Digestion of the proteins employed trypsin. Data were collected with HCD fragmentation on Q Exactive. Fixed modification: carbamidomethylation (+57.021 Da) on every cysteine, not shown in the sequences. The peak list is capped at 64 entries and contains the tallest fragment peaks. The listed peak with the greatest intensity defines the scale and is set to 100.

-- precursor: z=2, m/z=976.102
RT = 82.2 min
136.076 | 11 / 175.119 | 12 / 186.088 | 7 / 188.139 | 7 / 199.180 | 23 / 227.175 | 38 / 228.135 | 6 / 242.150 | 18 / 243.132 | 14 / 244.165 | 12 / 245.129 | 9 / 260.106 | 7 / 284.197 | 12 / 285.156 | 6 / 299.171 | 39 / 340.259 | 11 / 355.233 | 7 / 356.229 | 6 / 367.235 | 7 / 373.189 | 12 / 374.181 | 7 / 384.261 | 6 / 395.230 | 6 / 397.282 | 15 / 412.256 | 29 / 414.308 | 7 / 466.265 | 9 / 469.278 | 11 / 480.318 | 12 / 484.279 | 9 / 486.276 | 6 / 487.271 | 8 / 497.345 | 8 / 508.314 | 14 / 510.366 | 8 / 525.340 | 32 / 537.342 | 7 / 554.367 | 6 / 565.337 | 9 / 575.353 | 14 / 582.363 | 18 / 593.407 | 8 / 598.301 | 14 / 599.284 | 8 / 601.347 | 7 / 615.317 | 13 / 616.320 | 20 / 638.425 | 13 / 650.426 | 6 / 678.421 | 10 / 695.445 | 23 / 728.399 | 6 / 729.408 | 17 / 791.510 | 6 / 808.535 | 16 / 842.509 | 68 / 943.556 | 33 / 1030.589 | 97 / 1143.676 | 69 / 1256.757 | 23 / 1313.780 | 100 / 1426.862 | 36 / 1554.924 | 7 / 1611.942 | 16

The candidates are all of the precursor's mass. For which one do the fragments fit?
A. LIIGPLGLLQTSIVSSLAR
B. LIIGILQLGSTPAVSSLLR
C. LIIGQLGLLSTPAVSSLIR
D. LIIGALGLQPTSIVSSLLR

Choice C, LIIGQLGLLSTPAVSSLIR.

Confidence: almost certain
Peak labels: 175.119: y1; 186.088: int(GQ); 199.180: a2; 227.175: b2; 242.150: int(QL); 284.197: int(IIG); 299.171: int(IGQ); 340.259: b3; 384.261: y3-NH3; 397.282: b4; 412.256: int(IIGQ); 497.345: a5; 508.314: b5-NH3; 525.340: b5; 575.353: y5; 638.425: b6; 678.421: b7-NH3; 695.445: b7; 791.510: b8-NH3; 808.535: b8; 842.509: y8; 943.556: y9; 1030.589: y10; 1143.676: y11; 1256.757: y12; 1313.780: y13; 1426.862: y14; 1554.924: y15; 1611.942: y16